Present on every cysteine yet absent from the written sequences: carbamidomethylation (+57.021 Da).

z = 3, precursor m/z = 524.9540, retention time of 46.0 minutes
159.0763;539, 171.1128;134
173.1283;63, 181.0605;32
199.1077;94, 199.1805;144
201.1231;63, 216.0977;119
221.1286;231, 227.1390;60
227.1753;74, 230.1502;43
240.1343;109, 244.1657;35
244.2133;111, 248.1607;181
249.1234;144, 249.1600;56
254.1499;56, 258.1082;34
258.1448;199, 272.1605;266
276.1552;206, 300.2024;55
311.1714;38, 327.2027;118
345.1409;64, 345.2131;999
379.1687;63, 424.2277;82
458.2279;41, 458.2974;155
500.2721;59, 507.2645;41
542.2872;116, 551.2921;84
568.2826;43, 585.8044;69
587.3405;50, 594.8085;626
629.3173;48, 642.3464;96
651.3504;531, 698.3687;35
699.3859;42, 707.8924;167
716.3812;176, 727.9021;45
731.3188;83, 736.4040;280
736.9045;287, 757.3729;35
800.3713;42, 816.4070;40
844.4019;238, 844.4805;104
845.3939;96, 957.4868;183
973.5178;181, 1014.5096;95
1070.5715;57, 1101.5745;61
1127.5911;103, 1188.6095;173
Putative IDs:
* TGLLSQEKEEIPTK (prob. 99%)
Modifications: none
Theoretical neutral mass: 1571.8407 Da
Mass error: -0.3 ppm
Bond coverage: 12 of 13
Species: Entamoeba histolytica
Order not shown by the fragments: T13-K14
Annotated peaks:
159.0763;539 = b2, 171.1128;134 = internal-GL
173.1283;63 = internal-LS-CO, 181.0605;32 = unknown
199.1077;94 = internal-PT, 199.1805;144 = internal-LL-CO
201.1231;63 = internal-LS, 216.0977;119 = internal-SQ
221.1286;231 = unknown, 227.1390;60 = unknown
227.1753;74 = internal-LL, 230.1502;43 = y2-H2O
240.1343;109 = internal-EK-H2O, 244.1657;35 = a3
244.2133;111 = unknown, 248.1607;181 = y2
249.1234;144 = unknown, 249.1600;56 = unknown
254.1499;56 = b3-H2O, 258.1082;34 = internal-QE
258.1448;199 = internal-EK, 272.1605;266 = b3
276.1552;206 = unknown, 300.2024;55 = unknown
311.1714;38 = unknown, 327.2027;118 = y3-H2O
345.1409;64 = internal-SQE, 345.2131;999 = y3
379.1687;63 = unknown, 424.2277;82 = unknown
458.2279;41 = unknown, 458.2974;155 = y4
500.2721;59 = internal-KEEI, 507.2645;41 = unknown
542.2872;116 = y9-H2O 2+, 551.2921;84 = y9 2+
568.2826;43 = unknown, 585.8044;69 = y10-H2O 2+
587.3405;50 = y5, 594.8085;626 = y10 2+
629.3173;48 = unknown, 642.3464;96 = y11-H2O 2+
651.3504;531 = y11 2+, 698.3687;35 = y6-H2O
699.3859;42 = y12-NH3 2+, 707.8924;167 = y12 2+
716.3812;176 = y6, 727.9021;45 = unknown
731.3188;83 = unknown, 736.4040;280 = y13 2+
736.9045;287 = y13 2+ isotope, 757.3729;35 = unknown
800.3713;42 = unknown, 816.4070;40 = unknown
844.4019;238 = unknown, 844.4805;104 = y7
845.3939;96 = unknown, 957.4868;183 = unknown
973.5178;181 = y8, 1014.5096;95 = unknown
1070.5715;57 = unknown, 1101.5745;61 = y9
1127.5911;103 = unknown, 1188.6095;173 = y10

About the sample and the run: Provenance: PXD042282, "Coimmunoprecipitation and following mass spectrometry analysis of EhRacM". Sample organism: Entamoeba histolytica HM-1:IMSS. Recorded for this sample: strain: HM-1:IMSS; material: trophozoites; genotype: HA-EhRacM overexpression; treatment: DSP crosslinking; medium: BIS medium; extract: anti-HA co-immunoprecipitation eluate. Enzymatic digestion was performed using trypsin. Instrument of acquisition: Orbitrap Fusion Lumos.